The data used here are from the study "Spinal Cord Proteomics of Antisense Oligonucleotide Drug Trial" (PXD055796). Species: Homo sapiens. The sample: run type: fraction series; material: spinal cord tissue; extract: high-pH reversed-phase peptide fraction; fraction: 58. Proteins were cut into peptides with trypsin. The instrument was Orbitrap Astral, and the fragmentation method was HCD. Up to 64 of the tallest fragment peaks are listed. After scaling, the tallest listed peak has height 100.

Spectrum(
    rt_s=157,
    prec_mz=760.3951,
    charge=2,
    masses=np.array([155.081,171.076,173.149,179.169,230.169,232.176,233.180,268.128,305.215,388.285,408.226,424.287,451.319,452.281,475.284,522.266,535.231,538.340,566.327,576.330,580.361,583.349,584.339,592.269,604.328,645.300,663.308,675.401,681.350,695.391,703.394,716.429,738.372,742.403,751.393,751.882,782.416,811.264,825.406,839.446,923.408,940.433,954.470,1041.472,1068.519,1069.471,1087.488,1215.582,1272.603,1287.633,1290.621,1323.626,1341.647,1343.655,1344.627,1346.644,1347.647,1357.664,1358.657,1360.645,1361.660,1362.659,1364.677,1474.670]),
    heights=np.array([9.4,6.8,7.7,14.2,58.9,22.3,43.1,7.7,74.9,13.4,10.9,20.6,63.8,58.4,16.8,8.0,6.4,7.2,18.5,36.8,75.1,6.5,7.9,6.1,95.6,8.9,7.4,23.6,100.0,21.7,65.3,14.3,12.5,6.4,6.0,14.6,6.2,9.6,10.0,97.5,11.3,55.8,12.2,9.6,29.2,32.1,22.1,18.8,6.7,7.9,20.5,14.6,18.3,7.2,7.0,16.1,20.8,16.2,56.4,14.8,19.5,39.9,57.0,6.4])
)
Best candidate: (tmtpro)-FNDGSDEK(tmtpro)
Probability: 99%
Molecular formula: C53[13C]14H104N12[15N]4O23 | Mass error: -3.6 ppm | Share of listed intensity explained: 44% | Bond coverage: 7 of 7 | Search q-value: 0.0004 | Taxon: Homo sapiens
Peak labels: 451.319: y1, 580.361: y2, 695.391: y3, 782.416: y4, 839.446: y5, 954.470: y6, 1068.519: y7, 452.281: b1, 566.327: b2, 681.350: b3, 738.372: b4, 825.406: b5, 940.433: b6, 1069.471: b7, 923.408: b6-NH3, 424.287: a1, 751.393: precursor-H2O^2+, 751.882: precursor-NH3^2+, 305.215: intact tag